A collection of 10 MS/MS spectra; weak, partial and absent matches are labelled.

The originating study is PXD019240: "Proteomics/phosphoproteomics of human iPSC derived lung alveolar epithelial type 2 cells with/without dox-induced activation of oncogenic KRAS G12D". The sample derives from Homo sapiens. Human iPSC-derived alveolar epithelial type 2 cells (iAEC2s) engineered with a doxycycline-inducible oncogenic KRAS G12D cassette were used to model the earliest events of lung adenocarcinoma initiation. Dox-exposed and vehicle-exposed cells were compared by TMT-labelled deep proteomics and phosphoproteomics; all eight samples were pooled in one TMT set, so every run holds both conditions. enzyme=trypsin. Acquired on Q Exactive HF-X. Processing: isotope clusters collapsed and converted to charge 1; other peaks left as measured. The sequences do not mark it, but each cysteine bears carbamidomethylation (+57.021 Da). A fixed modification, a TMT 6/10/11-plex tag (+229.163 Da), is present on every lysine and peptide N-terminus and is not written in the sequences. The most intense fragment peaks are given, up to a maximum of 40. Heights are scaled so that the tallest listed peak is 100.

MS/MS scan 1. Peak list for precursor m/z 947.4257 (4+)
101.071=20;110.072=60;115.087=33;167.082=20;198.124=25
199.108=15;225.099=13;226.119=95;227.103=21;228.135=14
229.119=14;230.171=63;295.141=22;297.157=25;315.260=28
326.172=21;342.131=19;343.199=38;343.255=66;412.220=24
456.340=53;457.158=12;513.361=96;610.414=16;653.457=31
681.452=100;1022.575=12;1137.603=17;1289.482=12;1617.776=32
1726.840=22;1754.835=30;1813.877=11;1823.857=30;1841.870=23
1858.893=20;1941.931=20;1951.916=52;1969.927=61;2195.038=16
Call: LLGPAPEDDGGHNDHSQPQASQDQDSHTLS(+79.97)PQV, probability 55% or LLGPAPEDDGGHNDHSQPQASQDQDS(+79.97)HTLSPQV, probability 15% or LLGPAPEDDGGHNDHSQPQAS(+79.97)QDQDSHTLSPQV, probability 10% or LLGPAPEDDGGHNDHSQPQASQDQDSHT(+79.97)LSPQV, probability 5%
Too few site-determining ions to place the modification firmly.
Marked peaks under the best match: y3 = 343.199; b1 = 343.255; b2 = 456.340; b3 = 513.361; b4 = 610.414; b5 = 681.452; b8 = 1022.575; b9 = 1137.603; b14 = 1617.776; b15 = 1754.835; b16 = 1841.870; b17 = 1969.927; b19 = 2195.038; y2-H2O = 228.135; y2-NH3 = 229.119; y3-NH3 = 326.172; y4-H3PO4 = 412.220; b16-H2O = 1823.857; b17-H2O = 1951.916; a1 = 315.260; a5 = 653.457; a15 = 1726.840; a16 = 1813.877; a17 = 1941.931; QP-CO internal = 198.124; PE-CO internal = 199.108; HS internal = 225.099; QP internal = 226.119; PE internal = 227.103; PQA internal = 297.157; PED internal = 342.131; PEDD internal = 457.158; Q immonium = 101.071; H immonium = 110.072; cleaved tag = 230.171

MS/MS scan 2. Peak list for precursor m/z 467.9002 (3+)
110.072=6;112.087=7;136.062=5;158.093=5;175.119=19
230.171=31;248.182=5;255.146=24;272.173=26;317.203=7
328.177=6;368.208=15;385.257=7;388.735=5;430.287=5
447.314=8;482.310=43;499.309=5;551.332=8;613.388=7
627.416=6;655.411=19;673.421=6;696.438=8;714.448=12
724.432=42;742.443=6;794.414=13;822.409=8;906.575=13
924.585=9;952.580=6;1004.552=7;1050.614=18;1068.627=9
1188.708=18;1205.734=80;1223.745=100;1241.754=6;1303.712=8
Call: SLS(+79.97)RS(+79.97)PLPR, probability 99%
Formula: C51[13C]4H99N16[15N]O21P2
Monoisotopic mass: 1400.6781 Da
Precursor mass error: +0.5 ppm
Cleavages seen: 6 of 8
Marked peaks: y1 = 175.119; y2 = 272.173; y3 = 385.257; y4 = 482.310; b1 = 317.203; b2 = 430.287; y1-NH3 = 158.093; y2-NH3 = 255.146; y5-H3PO4 = 551.332; b3-H3PO4 = 499.309; b4-H3PO4 = 655.411; b5-H3PO4 = 822.409; R-NH3 immonium = 112.087; cleaved tag = 230.171

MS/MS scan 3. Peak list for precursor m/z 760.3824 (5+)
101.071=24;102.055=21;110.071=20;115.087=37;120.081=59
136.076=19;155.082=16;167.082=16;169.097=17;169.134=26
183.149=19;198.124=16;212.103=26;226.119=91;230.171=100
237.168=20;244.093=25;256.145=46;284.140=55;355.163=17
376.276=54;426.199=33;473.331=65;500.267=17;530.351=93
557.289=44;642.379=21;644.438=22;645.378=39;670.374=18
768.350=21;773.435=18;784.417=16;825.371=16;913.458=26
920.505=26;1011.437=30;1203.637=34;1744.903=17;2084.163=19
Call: SNS(+79.97)GLGGEVSGVM(+15.99)SKPNVDPQPWFQDGPK, probability 75% or S(+79.97)NSGLGGEVSGVM(+15.99)SKPNVDPQPWFQDGPK, probability 10%
Too few site-determining ions to place the modification firmly.
Marked peaks under the best match: y1 = 376.276; y2 = 473.331; y2++ = 237.168; y3 = 530.351; y4 = 645.378; y5 = 773.435; y6 = 920.505; y8 = 1203.637; b5 = 768.350; b6 = 825.371; b8 = 1011.437; b3-H3PO4 = 500.267; b4-H3PO4 = 557.289; b5-H3PO4 = 670.374; b7-H3PO4 = 784.417; b8-H3PO4 = 913.458; GP internal = 155.082; PQ-CO internal = 198.124; PN internal = 212.103; PQ internal = 226.119; QD internal = 244.093; PW-CO internal = 256.145; PW internal = 284.140; PNVD internal = 426.199; Q immonium = 101.071; E immonium = 102.055; F immonium = 120.081; cleaved tag = 230.171

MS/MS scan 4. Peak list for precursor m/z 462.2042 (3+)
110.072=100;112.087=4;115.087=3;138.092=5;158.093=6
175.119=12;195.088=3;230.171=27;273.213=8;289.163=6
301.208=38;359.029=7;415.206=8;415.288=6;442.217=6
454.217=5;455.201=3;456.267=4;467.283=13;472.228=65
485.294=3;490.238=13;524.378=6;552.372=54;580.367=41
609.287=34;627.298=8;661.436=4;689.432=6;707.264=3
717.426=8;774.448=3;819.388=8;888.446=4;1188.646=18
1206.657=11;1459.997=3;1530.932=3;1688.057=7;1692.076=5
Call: APS(+79.97)IHGGS(+79.97)GGR, probability 99%
Formula: C48[13C]4H88N17[15N]O22P2
Monoisotopic mass: 1383.5900 Da
Precursor mass error: +0.5 ppm
Cleavages seen: 4 of 10
Marked peaks: y1 = 175.119; y3 = 289.163; y7 = 707.264; b1 = 301.208; y1-NH3 = 158.093; y5-H3PO4 = 415.206; y6-H3PO4 = 472.228; y7-H3PO4 = 609.287; b3-H3PO4 = 467.283; b4-H3PO4 = 580.367; b5-H3PO4 = 717.426; b6-H3PO4 = 774.448; a1 = 273.213; HG internal = 195.088; H immonium = 110.072; R-NH3 immonium = 112.087; cleaved tag = 230.171

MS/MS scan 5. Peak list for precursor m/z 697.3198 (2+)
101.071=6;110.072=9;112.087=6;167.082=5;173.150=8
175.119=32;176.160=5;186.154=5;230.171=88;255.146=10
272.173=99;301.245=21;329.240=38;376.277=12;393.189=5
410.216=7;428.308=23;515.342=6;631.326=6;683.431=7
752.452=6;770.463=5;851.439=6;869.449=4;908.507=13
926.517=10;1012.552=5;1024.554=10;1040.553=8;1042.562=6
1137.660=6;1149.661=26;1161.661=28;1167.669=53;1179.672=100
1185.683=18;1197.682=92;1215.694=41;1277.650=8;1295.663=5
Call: VVSS(+79.97)VSSS(+79.97)PR, probability 55% or VVSSVS(+79.97)SS(+79.97)PR, probability 25% or VVSSVSS(+79.97)S(+79.97)PR, probability 5%
Too few site-determining ions to place the modification firmly.
Marked peaks under the best match: y1 = 175.119; y2 = 272.173; b1 = 329.240; b2 = 428.308; b3 = 515.342; y2-NH3 = 255.146; b5-H3PO4 = 683.431; b6-H3PO4 = 770.463; a1 = 301.245; R-NH3 immonium = 112.087; cleaved tag = 230.171

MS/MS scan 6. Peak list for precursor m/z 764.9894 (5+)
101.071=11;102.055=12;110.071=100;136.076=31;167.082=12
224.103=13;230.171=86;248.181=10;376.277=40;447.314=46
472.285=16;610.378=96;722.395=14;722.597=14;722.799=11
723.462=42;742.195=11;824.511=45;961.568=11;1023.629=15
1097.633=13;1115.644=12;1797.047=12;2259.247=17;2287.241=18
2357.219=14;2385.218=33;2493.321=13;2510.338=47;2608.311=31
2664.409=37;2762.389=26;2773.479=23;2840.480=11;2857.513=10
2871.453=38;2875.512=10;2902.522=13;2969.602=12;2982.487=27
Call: LRPTRTSSESIYS(+79.97)RPGSSIPGS(+79.97)PGHTIYAK, probability 15% or LRPTRTSSES(+79.97)IYSRPGSSIPGS(+79.97)PGHTIYAK, probability 15% or LRPTRTS(+79.97)SESIYSRPGSSIPGS(+79.97)PGHTIYAK, probability 10% or LRPTRTSSESIYSRPGS(+79.97)SIPGS(+79.97)PGHTIYAK, probability 10%
Too few site-determining ions to place the modification firmly.
Marked peaks under the best match: y1 = 376.277; y2 = 447.314; y3 = 610.378; y4 = 723.462; y5 = 824.511; y6 = 961.568; y8 = 1115.644; b19 = 2385.218; y6-H2O++ = 472.285; y8-H2O = 1097.633; b7-H2O = 1023.629; b19-H3PO4 = 2287.241; b22-H3PO4 = 2608.311; b24-H3PO4 = 2762.389; a19 = 2357.219; E immonium = 102.055; H immonium = 110.071; Y immonium = 136.076; cleaved tag = 230.171

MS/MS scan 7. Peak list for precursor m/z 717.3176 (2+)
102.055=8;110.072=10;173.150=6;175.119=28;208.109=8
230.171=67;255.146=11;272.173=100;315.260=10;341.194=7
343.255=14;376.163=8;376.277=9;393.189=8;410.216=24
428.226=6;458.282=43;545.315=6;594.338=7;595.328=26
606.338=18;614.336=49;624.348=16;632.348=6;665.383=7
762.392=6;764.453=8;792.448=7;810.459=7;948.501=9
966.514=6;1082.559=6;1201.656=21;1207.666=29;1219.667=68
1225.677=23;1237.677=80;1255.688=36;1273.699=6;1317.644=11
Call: LDSS(+79.97)PVSS(+79.97)PR, probability 98%
Formula: C51[13C]4H95N14[15N]O25P2
Monoisotopic mass: 1432.6203 Da
Precursor mass error: +0.2 ppm
Cleavages seen: 5 of 9
Marked peaks: y1 = 175.119; y2 = 272.173; b1 = 343.255; b2 = 458.282; b3 = 545.315; y2-NH3 = 255.146; y3-H3PO4 = 341.194; y4-H3PO4 = 428.226; y6-H3PO4 = 624.348; b4-H3PO4 = 614.336; b6-H3PO4 = 810.459; a1 = 315.260; cleaved tag = 230.171

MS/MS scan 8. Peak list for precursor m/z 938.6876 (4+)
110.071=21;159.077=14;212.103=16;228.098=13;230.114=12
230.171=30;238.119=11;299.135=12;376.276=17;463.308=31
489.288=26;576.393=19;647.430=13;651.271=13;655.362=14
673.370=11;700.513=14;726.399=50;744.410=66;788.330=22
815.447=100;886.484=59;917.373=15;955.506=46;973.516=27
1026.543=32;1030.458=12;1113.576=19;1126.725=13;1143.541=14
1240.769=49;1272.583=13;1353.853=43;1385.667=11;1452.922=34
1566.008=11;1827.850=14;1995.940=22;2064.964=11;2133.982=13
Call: STAPSAAASASASAAASS(+79.97)PAGGGAEALELLEHCGVCR, probability 70% or STAPSAAASASAS(+79.97)AAASSPAGGGAEALELLEHCGVCR, probability 5% or STAPSAAASAS(+79.97)ASAAASSPAGGGAEALELLEHCGVCR, probability 5% or STAPSAAASASASAAAS(+79.97)SPAGGGAEALELLEHCGVCR, probability 5%
Too few site-determining ions to place the modification firmly.
Marked peaks under the best match: y5 = 651.271; y6 = 788.330; y7 = 917.373; y8 = 1030.458; y9 = 1143.541; y10 = 1272.583; y11 = 1385.667; y17 = 1827.850; y19 = 1995.940; b3 = 489.288; b5 = 673.370; b6 = 744.410; b7 = 815.447; b8 = 886.484; b9 = 973.516; y20-H3PO4 = 2064.964; b5-H2O = 655.362; b6-H2O = 726.399; b9-H2O = 955.506; b10-H2O = 1026.543; b11-H2O = 1113.576; SA internal = 159.077; SAA-H2O internal = 212.103; SAA internal = 230.114; H immonium = 110.071; cleaved tag = 230.171

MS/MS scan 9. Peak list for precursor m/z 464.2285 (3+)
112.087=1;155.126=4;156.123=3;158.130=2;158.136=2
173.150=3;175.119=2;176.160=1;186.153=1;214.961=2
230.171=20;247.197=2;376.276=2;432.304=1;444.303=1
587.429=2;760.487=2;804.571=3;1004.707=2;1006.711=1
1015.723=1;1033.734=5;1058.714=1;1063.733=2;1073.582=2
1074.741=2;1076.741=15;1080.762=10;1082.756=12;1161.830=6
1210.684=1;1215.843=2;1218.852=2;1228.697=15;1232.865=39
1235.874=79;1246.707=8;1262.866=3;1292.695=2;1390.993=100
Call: TLTSRGS(+79.97)M(+15.99)GR, probability 30% or TLTS(+79.97)RGSM(+15.99)GR, probability 15% or TLT(+79.97)SRGSM(+15.99)GR, probability 10%
Too few site-determining ions to place the modification firmly.
Marked peaks under the best match: y1 = 175.119; b2 = 444.303; R-NH3 immonium = 112.087; cleaved tag = 230.171

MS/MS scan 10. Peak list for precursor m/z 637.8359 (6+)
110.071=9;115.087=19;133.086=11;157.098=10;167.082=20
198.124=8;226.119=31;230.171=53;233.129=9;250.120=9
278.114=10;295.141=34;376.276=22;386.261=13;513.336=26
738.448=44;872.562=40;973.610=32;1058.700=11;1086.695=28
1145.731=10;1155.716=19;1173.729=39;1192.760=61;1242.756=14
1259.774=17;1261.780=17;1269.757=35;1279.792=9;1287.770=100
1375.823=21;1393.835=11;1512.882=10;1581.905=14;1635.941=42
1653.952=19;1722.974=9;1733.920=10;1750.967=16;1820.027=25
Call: AVKDTLSNPQS(+79.97)PQPS(+79.97)PYNSPKPQHK, probability 70% or AVKDTLSNPQS(+79.97)PQPSPYNS(+79.97)PKPQHK, probability 25%
Too few site-determining ions to place the modification firmly.
Marked peaks under the best match: y1 = 376.276; y2 = 513.336; y4 = 738.448; y6 = 1192.760; y7 = 1279.792; y8 = 1393.835; y10 = 1653.952; b4 = 872.562; b5 = 973.610; b6 = 1086.695; b7 = 1173.729; b8 = 1287.770; b10 = 1512.882; y7-H2O = 1261.780; y8-H2O = 1375.823; y10-H2O = 1635.941; y11-H3PO4 = 1722.974; y12-H3PO4 = 1820.027; b7-H2O = 1155.716; b8-H2O = 1269.757; b11-H3PO4 = 1581.905; a6 = 1058.700; a7 = 1145.731; a8 = 1259.774; PQ-CO internal = 198.124; PQ internal = 226.119; YN-CO internal = 250.120; YN internal = 278.114; H immonium = 110.071; cleaved tag = 230.171